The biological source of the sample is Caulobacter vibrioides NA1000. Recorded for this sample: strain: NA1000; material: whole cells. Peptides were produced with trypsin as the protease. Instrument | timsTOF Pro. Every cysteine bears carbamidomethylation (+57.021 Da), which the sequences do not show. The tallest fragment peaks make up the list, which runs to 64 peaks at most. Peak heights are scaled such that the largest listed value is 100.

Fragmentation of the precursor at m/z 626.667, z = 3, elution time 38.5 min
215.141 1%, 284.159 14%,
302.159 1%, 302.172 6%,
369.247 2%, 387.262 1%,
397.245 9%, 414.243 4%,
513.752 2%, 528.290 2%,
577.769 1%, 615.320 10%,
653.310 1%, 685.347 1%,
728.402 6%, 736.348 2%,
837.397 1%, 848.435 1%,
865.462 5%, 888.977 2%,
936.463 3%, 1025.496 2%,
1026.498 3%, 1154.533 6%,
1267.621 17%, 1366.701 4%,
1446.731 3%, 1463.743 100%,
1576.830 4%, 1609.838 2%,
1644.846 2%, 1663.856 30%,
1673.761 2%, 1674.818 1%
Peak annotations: 414.24 (y4), 528.29 (y5 +N), 615.32 (y6 +S), 728.40 (y7 +L), 865.46 (y8 +H), 1025.50 (y9 +C), 1154.53 (y10 +E), 577.77 (y10²⁺), 1267.62 (y11 +I), 1366.70 (y12 +V), 1463.74 (y13 +P), 1576.83 (y14 +I), 1663.86 (y15 +S), 888.98 (y16²⁺ +L), 215.14 (b2 +TL), 302.17 (b3 +S), 848.44 (y8-NH3), 284.16 (b3-H2O), 397.25 (b4-H2O), 1446.73 (b13-H2O), 736.35 (int(PVIECH))
Best match: TLSIPVIECHLSNPAAR
Confidence: more likely than not
Runners-up: TLSLPVIECHLSNPAAR - less likely
Leucine and isoleucine cannot be told apart here.
Neutral mass: 1876.979 Da